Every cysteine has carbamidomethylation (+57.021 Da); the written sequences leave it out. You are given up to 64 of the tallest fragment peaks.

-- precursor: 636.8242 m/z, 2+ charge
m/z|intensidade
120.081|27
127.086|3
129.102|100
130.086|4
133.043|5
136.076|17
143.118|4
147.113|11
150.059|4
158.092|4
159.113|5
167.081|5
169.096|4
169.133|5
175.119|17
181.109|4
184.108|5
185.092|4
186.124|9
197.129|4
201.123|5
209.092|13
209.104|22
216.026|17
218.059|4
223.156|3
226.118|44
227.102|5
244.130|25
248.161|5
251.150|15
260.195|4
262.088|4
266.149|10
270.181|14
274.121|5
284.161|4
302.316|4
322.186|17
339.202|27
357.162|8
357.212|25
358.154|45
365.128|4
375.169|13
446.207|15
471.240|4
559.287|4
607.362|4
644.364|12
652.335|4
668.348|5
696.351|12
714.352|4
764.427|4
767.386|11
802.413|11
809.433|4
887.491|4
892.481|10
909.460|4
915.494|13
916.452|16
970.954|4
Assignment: DKLCTLALHAM - 98%
Modifications: only the fixed ones | Error: -2.2 ppm | Backbone bonds with an ion: 5 of 10 | Source protein: Renin-1 (Ren1, P06281) | Location: 355-365 | Organism: Mus musculus | Neutral mass: 1271.634 Da
Annotation: y3 = 358.154; b2-H2O = 226.118; b3-H2O = 339.202; b2 = 244.130; b3 = 357.212; internal ALH = 322.186; y8 = 916.452; internal CTLA = 446.207; internal LCT = 375.169; b8 = 915.494; b7 = 802.413; internal LCT-H2O = 357.162; b2-NH3 = 227.102; Imm-C(cam) = 133.043; y1 = 150.059; y4 = 471.240; b6-NH3 = 714.352

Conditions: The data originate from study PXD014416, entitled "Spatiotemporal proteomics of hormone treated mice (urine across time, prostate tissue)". Taxon: Mus musculus. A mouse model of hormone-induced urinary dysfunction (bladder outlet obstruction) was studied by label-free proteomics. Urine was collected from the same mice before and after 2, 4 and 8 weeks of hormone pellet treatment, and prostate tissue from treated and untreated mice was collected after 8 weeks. Experimental condition: material: prostate; treatment: untreated; time: 8 weeks. Cleaved with trypsin. Acquired on Q Exactive with HCD.